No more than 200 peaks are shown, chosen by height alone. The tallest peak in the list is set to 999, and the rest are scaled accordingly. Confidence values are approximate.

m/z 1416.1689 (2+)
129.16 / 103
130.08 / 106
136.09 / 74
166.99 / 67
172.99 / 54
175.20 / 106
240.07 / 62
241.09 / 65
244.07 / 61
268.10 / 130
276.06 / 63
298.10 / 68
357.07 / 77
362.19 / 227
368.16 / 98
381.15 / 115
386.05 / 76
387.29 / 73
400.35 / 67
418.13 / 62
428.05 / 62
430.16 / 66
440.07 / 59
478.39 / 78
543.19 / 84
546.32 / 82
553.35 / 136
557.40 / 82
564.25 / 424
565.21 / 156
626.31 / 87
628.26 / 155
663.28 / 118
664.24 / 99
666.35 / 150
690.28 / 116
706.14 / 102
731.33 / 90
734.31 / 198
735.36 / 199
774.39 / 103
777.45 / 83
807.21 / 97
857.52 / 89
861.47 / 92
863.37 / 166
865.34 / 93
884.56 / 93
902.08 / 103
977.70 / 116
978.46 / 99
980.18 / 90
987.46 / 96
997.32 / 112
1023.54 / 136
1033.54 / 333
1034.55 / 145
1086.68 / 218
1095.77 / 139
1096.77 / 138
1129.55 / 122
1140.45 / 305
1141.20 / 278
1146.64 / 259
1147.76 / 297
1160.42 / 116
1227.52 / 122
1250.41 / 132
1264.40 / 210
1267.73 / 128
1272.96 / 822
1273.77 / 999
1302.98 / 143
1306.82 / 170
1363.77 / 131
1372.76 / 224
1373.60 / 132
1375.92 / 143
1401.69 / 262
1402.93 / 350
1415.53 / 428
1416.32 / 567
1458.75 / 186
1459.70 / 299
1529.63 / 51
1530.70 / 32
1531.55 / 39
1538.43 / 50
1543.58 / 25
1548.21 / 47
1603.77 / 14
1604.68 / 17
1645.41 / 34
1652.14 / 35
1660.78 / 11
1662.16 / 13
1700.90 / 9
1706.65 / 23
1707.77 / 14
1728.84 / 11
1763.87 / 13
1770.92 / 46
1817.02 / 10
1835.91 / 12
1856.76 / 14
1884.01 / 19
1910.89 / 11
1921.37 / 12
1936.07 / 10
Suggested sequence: VGEPGILCVDCSEAGPGTLGLEAVSDSGAK
Posterior probability: 90%
Chemical formula: C118H195N31O45S2 | Mass error: -4.7 ppm | Cleavages seen: 14 of 29 | Organism: Mus musculus | Precursor neutral mass: 2830.323 Da
Fragment annotation: y27(2+) at 1273.77, y6 at 564.25, y11 at 1033.54, y24(2+) at 1140.45, y15 at 1401.69, y12 at 1146.64, y4 at 362.19, y8 at 734.31, y16 at 1458.75, y9 at 863.37, y6 iso1 at 565.21, b7 at 666.35, y11 iso1 at 1034.55, b6 at 553.35, b14 at 1373.60, b3-H2O at 268.10, y12-NH3 at 1129.55, y7 at 663.28, y1-NH3 at 130.08, a2 or y1-H2O at 129.16, y6-H2O at 546.32, b5 at 440.07, y17 at 1529.63, a19 at 1770.92, y17 iso1 at 1530.70, y19-NH3 at 1728.84

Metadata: Organism(s): Mus musculus. Sample conditions: strain: TX1072 female embryonic stem cell line or derived clone; material: embryonic stem cell nuclear extract; extract: anti-FLAG immunoprecipitation, on-bead digest. Protein digestion was performed with trypsin. Instrument and fragmentation method: Orbitrap Fusion, HCD. Fragment m/z values are accurate only to about 0.5.